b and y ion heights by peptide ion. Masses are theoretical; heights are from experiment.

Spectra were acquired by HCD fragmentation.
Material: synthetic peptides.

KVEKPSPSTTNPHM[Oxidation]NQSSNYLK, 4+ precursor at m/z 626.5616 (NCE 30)
147.11/0.089 = y1
228.17/0.009 = b2
260.20/0.030 = y2
357.21/0.031 = b3
383.73/0.013 = b7++
468.58/0.018 = b13+++
485.31/0.019 = b4
585.31/0.026 = b11++
598.29/0.025 = b16+++
612.28/0.091 = y16+++
619.29/0.042 = y10++
627.30/1.000 = b17+++
667.81/0.072 = y11++
669.39/0.027 = b6
673.65/0.018 = y18+++
694.33/0.012 = b19+++
711.37/0.036 = y6
716.34/0.018 = y19+++
724.83/0.013 = y12++
748.68/0.019 = b20+++
759.36/0.039 = y20+++
775.36/0.041 = y13++
792.38/0.059 = y21+++
825.88/0.041 = y14++
832.91/0.033 = b15++
839.43/0.026 = y7
869.40/0.032 = y15++
917.92/0.028 = y16++
953.47/0.037 = y8
1009.97/0.068 = y18++
1040.99/0.027 = b19++
1100.50/0.023 = y9

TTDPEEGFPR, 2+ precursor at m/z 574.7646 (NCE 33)
175.12/0.076 = y1
203.10/0.181 = b2
272.17/0.119 = y2
318.13/0.073 = b3
415.18/0.025 = b4
416.20/0.523 = y7++
419.24/0.030 = y3
473.72/0.054 = y8++
476.26/0.253 = y4
605.30/0.250 = y5
734.35/0.197 = y6
831.40/1.000 = y7
946.43/0.299 = y8
1047.47/0.018 = y9

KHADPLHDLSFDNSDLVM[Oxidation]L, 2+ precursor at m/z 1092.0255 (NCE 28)
266.16/0.094 = b2
279.14/0.450 = y2
378.21/0.258 = y3
452.23/0.480 = b4
491.29/0.065 = y4
662.36/0.062 = b6
789.37/0.070 = b14++
799.42/0.079 = b7
807.39/0.051 = y7
846.88/0.534 = b15++
903.43/0.694 = b16++
914.45/0.104 = b8
952.96/1.000 = b17++
1026.48/0.583 = b18++
1027.53/0.232 = b9
1114.56/0.081 = b10

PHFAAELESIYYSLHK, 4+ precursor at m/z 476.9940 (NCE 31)
147.11/0.306 = y1
235.12/0.723 = b2
262.63/0.055 = b5++
284.17/0.337 = y2
327.16/0.122 = b6++
382.19/0.243 = b3
397.26/0.088 = y3
405.71/0.269 = y6++
453.22/0.545 = b4
462.25/0.112 = y7++
484.29/0.452 = y4
505.77/0.416 = y8++
524.26/0.582 = b5
570.29/0.228 = y9++
626.83/0.142 = y10++
647.35/0.678 = y5
653.30/0.841 = b6
691.35/0.087 = y11++
766.39/0.169 = b7
810.41/1.000 = y6
923.50/0.172 = y7
1010.53/0.211 = y8

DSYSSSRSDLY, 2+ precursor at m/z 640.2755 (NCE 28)
182.08/0.355 = y1
203.07/0.124 = b2
295.17/0.083 = y2
366.13/0.056 = b3
392.17/0.030 = b7++
453.16/0.052 = b4
493.20/0.034 = b9++
497.22/0.009 = y4
539.25/0.047 = y9++
549.74/0.018 = b10++
653.33/0.053 = y5
740.36/0.177 = y6
783.33/0.112 = b7
827.39/0.470 = y7
870.36/0.041 = b8
914.42/1.000 = y8
985.39/0.509 = b9
1077.48/0.227 = y9
1098.47/0.369 = b10

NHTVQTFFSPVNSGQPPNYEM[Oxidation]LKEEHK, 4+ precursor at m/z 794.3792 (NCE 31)
147.11/0.062 = y1
207.11/0.072 = y3++
252.11/0.097 = b2
284.17/0.105 = y2
290.65/0.015 = b5++
341.17/0.025 = b6++
353.16/0.029 = b3
413.21/0.029 = y3
446.21/0.468 = y10+++
452.23/0.081 = b4
510.91/0.036 = y12+++
531.75/0.035 = b9++
542.26/0.080 = y4
580.28/0.155 = b10++
580.28/0.155 = b5
681.33/0.191 = b6
705.01/0.140 = y18+++
717.34/0.093 = y11++
730.35/0.027 = b13++
734.02/0.045 = y19+++
765.87/1.000 = y12++
828.40/0.303 = b7
858.41/0.113 = y14++
901.92/0.093 = y15++
930.47/0.062 = y7
958.94/0.214 = y16++
975.47/0.174 = b8
1057.00/0.160 = y18++
1062.50/0.238 = b9
1100.52/0.034 = y19++
1258.62/0.064 = b11
1530.73/0.115 = y12
1530.73/0.115 = y26++

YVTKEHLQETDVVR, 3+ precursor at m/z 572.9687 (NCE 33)
175.12/0.116 = y1
263.14/0.188 = b2
274.19/0.040 = y2
295.17/0.009 = y5++
364.19/0.016 = b3
373.26/0.134 = y3
379.70/0.039 = b6++
423.72/0.010 = y7++
436.24/0.015 = b7++
480.26/0.014 = y8++
488.28/0.066 = y4
500.27/0.044 = b8++
548.79/0.151 = y9++
564.79/0.040 = b9++
589.33/0.145 = y5
613.31/0.096 = y10++
621.32/0.021 = b5
672.83/0.045 = b11++
677.36/0.157 = y11++
718.37/0.248 = y6
727.88/1.000 = y12++
758.38/0.077 = b6
777.42/0.179 = y13++
846.43/0.226 = y7
871.47/0.019 = b7
959.52/0.108 = y8
1096.57/0.052 = y9
1225.62/0.032 = y10

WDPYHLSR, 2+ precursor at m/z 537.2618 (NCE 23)
175.12/0.014 = y1
256.65/0.012 = y4++
262.15/0.021 = y2
302.11/0.181 = b2
338.18/0.003 = y5++
375.24/0.026 = y3
386.71/1.000 = y6++
399.17/0.008 = b3
444.22/0.083 = y7++
512.29/0.054 = y4
562.23/0.004 = b4
675.36/0.033 = y5
699.29/0.010 = b5
772.41/0.468 = y6
812.37/0.012 = b6
887.44/0.057 = y7

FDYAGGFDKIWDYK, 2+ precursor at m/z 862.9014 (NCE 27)
147.11/0.193 = y1
263.10/0.258 = b2
310.18/1.000 = y2
425.20/0.204 = y3
426.17/0.397 = b3
497.20/0.084 = b4
554.22/0.032 = b5
586.29/0.030 = y9++
611.28/0.277 = y4
614.80/0.131 = y10++
650.32/0.305 = y11++
708.32/0.026 = b12++
724.37/0.114 = y5
731.85/0.857 = y12++
758.31/0.037 = b7
789.37/0.205 = y13++
852.46/0.148 = y6
873.34/0.054 = b8
967.49/0.120 = y7
1001.44/0.060 = b9
1114.52/0.295 = b10
1171.58/0.194 = y9
1228.60/0.526 = y10
1299.64/0.284 = y11
1300.60/0.196 = b11
1415.63/0.524 = b12
1462.70/0.071 = y12
1577.73/0.019 = y13
1578.69/0.059 = b13